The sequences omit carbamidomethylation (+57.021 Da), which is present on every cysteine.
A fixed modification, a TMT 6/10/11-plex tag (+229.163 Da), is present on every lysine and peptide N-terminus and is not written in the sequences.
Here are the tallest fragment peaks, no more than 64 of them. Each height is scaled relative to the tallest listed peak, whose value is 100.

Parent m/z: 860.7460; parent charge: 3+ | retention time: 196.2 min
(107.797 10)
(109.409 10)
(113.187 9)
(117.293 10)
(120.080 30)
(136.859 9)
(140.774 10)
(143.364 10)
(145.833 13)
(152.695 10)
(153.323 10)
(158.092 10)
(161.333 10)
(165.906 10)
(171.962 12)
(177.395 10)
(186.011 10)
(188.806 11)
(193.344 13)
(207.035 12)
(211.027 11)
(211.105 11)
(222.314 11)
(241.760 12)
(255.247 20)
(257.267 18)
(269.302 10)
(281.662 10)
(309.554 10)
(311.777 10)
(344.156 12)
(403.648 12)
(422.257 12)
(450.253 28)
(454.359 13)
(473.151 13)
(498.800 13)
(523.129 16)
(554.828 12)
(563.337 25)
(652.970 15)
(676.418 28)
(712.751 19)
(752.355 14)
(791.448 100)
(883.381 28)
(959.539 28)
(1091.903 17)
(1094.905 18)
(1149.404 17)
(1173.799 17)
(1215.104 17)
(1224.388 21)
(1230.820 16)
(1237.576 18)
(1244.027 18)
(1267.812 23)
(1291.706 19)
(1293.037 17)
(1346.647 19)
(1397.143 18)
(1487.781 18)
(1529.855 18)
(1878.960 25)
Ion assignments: imm(F) = 120.080; y1-NH3 = 158.092; a2 = 422.257; b2 = 450.253; b3 = 563.337; b4 = 676.418; b5 = 791.448; y9 = 883.381; b7-H2O = 959.539
Candidates, best first:
1. GYILDVSQFCGEVSGSADFSGR: 0.60
2. something else: 0.40

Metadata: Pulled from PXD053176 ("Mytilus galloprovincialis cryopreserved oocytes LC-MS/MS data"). In terms of species, the sample is from Mytilus galloprovincialis. The sample: material: oocytes; multiplexed conditions: seawater control, DMSO 1.5 M, ethylene glycol 1.5 M, each cryoprotectant with flash freezing or monitored slow freezing; fraction: 5. Protein cleavage by trypsin. Source instrument: LTQ Orbitrap Elite.